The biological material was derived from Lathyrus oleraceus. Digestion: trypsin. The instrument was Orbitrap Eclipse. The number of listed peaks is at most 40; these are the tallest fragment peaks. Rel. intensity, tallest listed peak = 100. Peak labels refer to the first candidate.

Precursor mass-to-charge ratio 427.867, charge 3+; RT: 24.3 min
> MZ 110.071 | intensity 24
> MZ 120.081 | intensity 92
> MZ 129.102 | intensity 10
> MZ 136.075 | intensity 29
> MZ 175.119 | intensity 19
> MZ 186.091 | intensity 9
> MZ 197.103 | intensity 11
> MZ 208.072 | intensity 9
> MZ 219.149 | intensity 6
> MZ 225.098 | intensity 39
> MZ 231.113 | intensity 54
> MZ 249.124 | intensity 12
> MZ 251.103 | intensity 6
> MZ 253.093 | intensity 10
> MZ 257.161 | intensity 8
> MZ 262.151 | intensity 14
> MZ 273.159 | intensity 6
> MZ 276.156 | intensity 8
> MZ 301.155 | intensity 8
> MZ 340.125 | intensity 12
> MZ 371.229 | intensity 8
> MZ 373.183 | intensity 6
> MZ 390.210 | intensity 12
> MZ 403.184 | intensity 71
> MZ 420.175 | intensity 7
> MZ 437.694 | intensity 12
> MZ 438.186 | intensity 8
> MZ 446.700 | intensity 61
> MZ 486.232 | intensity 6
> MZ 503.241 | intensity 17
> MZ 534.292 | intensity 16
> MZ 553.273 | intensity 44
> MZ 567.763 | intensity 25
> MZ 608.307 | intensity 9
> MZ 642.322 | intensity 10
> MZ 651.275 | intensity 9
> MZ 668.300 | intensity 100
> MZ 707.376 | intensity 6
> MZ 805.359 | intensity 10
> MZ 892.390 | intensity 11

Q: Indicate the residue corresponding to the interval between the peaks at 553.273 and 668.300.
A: It works out to 115.027, which fits aspartate (D) (residue mass 115.027).

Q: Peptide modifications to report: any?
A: No modification to report.

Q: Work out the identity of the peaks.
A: 175.119 -> y1 +R; 262.151 -> y2 +S; 553.273 -> y4 +YQ; 668.300 -> y5 +D; 805.359 -> y6 +H; 403.184 -> y6 2+; 503.241 -> y8 2+ +LS; 892.390 -> b7; 446.700 -> b7 2+; 373.183 -> y3-NH3; 651.275 -> y5-NH3; 438.186 -> y7-NH3 2+; 437.694 -> b7-H2O 2+; 249.124 -> a2; 197.103 -> SH-CO internal; 225.098 -> SH internal; 253.093 -> HD internal; 340.125 -> SHD internal; 110.071 -> Imm-H; 120.081 -> Imm-F; 136.075 -> Imm-Y

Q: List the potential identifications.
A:
#1 EFLSHDYQSR, probability 99%

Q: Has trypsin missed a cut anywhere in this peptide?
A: None were missed.